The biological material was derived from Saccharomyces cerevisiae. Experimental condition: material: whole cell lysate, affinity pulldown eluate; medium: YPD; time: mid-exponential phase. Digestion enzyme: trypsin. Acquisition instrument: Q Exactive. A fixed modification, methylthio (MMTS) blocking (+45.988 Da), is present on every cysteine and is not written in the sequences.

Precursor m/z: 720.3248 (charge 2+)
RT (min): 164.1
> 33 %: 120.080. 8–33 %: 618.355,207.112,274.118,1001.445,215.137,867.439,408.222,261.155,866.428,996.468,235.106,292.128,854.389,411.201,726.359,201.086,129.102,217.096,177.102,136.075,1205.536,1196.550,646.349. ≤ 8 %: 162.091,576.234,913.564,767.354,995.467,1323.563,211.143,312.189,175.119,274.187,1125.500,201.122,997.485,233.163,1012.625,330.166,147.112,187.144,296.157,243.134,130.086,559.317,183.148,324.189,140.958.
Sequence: FSGFFSCPLFNK (0.99)
Molecular formula: C69H94N14O16S2 | Matched intensity: 58% | Source protein: A-factor-processing enzyme (STE23, Q06010) | Residues the ladder does not order: F1-S2, P8-L9
Assigned peaks: imm(F) = 120.080 | y1-H2O = 129.102 | y1-NH3 = 130.086 | y1 = 147.112 | internal PL-CO = 183.148 | a2 = 207.112 | internal PL = 211.143 | b2-H2O = 217.096 | b2 = 235.106 | y2 = 261.155 | b3-H2O = 274.118 | b3 = 292.128 | y3 = 408.222 | y5 = 618.355 | y6 = 767.354 | y7 = 854.389 | y8 = 1001.445 | y10 = 1205.536